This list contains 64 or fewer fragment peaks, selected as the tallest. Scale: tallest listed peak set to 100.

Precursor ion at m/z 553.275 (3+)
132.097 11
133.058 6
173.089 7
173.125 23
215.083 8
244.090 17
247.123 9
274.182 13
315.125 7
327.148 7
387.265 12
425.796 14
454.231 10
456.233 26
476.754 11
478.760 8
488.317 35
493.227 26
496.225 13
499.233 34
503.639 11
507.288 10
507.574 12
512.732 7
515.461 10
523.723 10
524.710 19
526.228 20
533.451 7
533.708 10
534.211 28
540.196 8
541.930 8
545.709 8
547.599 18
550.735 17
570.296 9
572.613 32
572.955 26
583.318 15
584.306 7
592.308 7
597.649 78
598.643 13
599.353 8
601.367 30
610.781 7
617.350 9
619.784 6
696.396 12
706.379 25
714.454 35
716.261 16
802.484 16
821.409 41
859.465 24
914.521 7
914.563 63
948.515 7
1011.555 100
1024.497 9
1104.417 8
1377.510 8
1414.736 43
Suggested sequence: DQGEQIQYIIDAHK (highly likely, 90%)
Chemical formula: C72H112N20O25; Monoisotopic mass: 1656.8107 Da; Share of listed intensity explained: 12%; Bond coverage: 4 of 13
Assignments:
132.097 11 (n/a)
133.058 6 (n/a)
173.089 7 (n/a)
173.125 23 (n/a)
215.083 8 (n/a)
244.090 17 (b2)
247.123 9 (n/a)
274.182 13 (n/a)
315.125 7 (n/a)
327.148 7 (n/a)
387.265 12 (n/a)
425.796 14 (n/a)
454.231 10 (n/a)
456.233 26 (n/a)
476.754 11 (n/a)
478.760 8 (n/a)
488.317 35 (n/a)
493.227 26 (n/a)
496.225 13 (n/a)
499.233 34 (n/a)
503.639 11 (n/a)
507.288 10 (n/a)
507.574 12 (n/a)
512.732 7 (n/a)
515.461 10 (n/a)
523.723 10 (n/a)
524.710 19 (n/a)
526.228 20 (n/a)
533.451 7 (n/a)
533.708 10 (n/a)
534.211 28 (n/a)
540.196 8 (b5-H2O)
541.930 8 (n/a)
545.709 8 (n/a)
547.599 18 (precursor-NH3^3+)
550.735 17 (n/a)
570.296 9 (n/a)
572.613 32 (n/a)
572.955 26 (n/a)
583.318 15 (y5)
584.306 7 (n/a)
592.308 7 (n/a)
597.649 78 (n/a)
598.643 13 (n/a)
599.353 8 (n/a)
601.367 30 (n/a)
610.781 7 (n/a)
617.350 9 (n/a)
619.784 6 (n/a)
696.396 12 (y6)
706.379 25 (n/a)
714.454 35 (n/a)
716.261 16 (n/a)
802.484 16 (n/a)
821.409 41 (n/a)
859.465 24 (y7)
914.521 7 (n/a)
914.563 63 (n/a)
948.515 7 (n/a)
1011.555 100 (n/a)
1024.497 9 (n/a)
1104.417 8 (n/a)
1377.510 8 (n/a)
1414.736 43 (y12)

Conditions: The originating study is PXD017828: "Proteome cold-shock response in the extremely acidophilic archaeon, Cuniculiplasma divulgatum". Species: Cuniculiplasma divulgatum. Conditions of this sample: strain: S5 (JCM 30642T); material: cells; medium: modified DSMZ medium 88. Peptides were produced with trypsin as the protease.